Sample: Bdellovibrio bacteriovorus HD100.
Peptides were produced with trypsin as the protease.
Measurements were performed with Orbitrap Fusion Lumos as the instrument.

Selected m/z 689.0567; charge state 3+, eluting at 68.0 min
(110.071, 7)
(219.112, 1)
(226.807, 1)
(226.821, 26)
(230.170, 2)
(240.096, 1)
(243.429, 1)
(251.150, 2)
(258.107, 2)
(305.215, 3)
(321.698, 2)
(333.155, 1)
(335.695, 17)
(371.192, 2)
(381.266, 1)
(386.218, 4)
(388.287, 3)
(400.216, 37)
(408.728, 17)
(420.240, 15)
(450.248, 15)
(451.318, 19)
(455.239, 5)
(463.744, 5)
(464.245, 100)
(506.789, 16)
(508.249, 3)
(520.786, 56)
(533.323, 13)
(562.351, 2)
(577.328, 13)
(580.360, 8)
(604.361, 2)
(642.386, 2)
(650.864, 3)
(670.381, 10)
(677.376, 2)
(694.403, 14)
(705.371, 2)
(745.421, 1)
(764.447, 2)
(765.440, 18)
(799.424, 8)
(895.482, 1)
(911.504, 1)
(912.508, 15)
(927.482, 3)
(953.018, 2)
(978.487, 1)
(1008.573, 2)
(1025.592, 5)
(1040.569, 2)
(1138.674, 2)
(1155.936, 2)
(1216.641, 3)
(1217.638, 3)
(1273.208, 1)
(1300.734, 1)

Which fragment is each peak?
451.318 = y1, 580.360 = y2, 694.403 = y3, 765.440 = y4, 912.508 = y5, 1025.592 = y6, 1138.674 = y7, 420.240 = b1, 533.323 = b2, 670.381 = b3, 335.695 = b3++, 799.424 = b4, 400.216 = b4++, 927.482 = b5, 464.245 = b5++, 1040.569 = b6, 520.786 = b6++, 577.328 = b7++, 650.864 = b8++, 562.351 = y2-H2O, 677.376 = y3-NH3, 895.482 = y5-NH3, 1008.573 = y6-NH3, 455.239 = b5-H2O++, 642.386 = a3, 219.112 = int FA, 240.096 = int EQ-H2O, 251.150 = int LH, 258.107 = int EQ, 333.155 = int FAN, 371.192 = int EQL, 508.249 = int LHEQ, 110.071 = imm(H), 305.215 = cleaved tag

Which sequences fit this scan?
[+304.2071]-DLHEQLLFANEK[+304.2071] (confident)

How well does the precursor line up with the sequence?
The m/z should be 689.0573 in theory, so the error is -0.9 ppm.

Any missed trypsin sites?
Zero missed sites.